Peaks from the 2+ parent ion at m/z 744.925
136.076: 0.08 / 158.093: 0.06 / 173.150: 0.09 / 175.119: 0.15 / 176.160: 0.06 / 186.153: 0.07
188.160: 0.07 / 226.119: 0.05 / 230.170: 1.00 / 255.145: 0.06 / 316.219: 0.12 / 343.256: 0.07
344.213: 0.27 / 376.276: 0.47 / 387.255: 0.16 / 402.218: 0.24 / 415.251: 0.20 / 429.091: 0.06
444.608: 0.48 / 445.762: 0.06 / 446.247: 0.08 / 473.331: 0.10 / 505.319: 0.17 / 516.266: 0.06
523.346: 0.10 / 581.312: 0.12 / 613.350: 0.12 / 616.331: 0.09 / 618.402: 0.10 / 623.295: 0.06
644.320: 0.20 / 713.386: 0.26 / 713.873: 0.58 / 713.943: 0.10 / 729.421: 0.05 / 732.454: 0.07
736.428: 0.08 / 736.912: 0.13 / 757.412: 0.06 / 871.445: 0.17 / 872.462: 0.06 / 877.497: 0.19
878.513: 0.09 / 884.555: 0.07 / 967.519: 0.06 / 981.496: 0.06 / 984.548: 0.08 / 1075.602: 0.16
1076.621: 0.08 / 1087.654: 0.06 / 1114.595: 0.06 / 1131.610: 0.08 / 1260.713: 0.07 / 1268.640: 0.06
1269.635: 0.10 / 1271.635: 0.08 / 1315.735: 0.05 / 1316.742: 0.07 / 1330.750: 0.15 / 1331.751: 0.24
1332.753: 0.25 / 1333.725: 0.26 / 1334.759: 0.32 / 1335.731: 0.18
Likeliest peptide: [TMT6plex]-GDNQLNLEK[TMT6plex] [confident]
Formula: C58[13C]8H111N15[15N]2O21 | Theoretical neutral mass: 1487.8350 Da | Backbone bonds with an ion: 7 of 8 | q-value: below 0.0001 | Protein: Isoleucine--tRNA ligase, cytoplasmic (Iars1, F1LS86) | Protein's organism: Rattus norvegicus | Observed mass: 1487.835 Da
Peak assignments: 376.28 -> y1 | 505.32 -> y2 | 618.40 -> y3 | 732.45 -> y4 | 402.22 -> b2 | 516.27 -> b3 | 644.32 -> b4 | 757.41 -> b5 | 871.45 -> b6 | 984.55 -> b7 | 967.52 -> b7-NH3 | 230.17 -> intact tag

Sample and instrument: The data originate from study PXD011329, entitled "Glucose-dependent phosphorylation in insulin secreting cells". organism=Rattus norvegicus. The sample: strain: INS-1E; material: cell lysate; medium: Krebs-Ringer bicarbonate HEPES buffer; multiplexed conditions: high glucose 16.7 mM and low glucose 2.5 mM at 5, 30 and 60 min. Protein digestion was performed with trypsin. The mass spectrometer was LTQ Orbitrap Elite.